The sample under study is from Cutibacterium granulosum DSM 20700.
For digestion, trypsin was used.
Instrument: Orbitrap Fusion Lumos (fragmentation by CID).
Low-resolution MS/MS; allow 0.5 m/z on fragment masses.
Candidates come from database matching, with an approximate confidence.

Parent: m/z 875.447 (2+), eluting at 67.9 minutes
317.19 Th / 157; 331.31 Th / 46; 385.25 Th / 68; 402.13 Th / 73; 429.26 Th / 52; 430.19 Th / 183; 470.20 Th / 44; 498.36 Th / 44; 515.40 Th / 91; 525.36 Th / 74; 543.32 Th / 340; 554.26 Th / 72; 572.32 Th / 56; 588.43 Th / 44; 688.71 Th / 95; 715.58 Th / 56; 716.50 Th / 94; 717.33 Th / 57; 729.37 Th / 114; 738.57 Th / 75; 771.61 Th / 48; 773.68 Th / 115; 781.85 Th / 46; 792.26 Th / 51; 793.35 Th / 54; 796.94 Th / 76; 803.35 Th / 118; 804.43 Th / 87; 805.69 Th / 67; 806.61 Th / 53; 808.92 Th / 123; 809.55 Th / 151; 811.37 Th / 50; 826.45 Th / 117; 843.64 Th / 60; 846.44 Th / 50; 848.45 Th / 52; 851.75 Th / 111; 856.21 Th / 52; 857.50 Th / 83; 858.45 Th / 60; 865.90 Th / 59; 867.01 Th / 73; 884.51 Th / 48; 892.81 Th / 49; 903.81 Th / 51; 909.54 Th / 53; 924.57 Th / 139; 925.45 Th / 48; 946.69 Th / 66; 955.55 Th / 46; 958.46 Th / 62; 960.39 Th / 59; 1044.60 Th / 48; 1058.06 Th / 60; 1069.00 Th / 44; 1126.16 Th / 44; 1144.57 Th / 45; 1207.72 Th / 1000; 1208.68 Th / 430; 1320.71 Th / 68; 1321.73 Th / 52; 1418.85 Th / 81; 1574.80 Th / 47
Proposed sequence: NSDIIPSVWETGLYR (90%)
Modified residues: none
Elemental formula: C79H120N20O25
Monoisotopic mass: 1748.8733 Da
Explained intensity: 48%
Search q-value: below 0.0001
Measured neutral mass: 1748.879 Da
Peak assignments: [(1207.72, "y(10)"), (1208.68, "y(10) 13C"), (543.32, "b(5)"), (430.19, "b(4)"), (317.19, "b(3)"), (809.55, "b(8)-NH3 or y(14)-H2O^2"), (924.57, "y(7)"), (826.45, "b(8)"), (515.40, "a(5)"), (738.57, "y(6)"), (525.36, "b(5)-H2O"), (1320.71, "y(11)"), (1321.73, "y(11) 13C"), (925.45, "y(7) 13C")]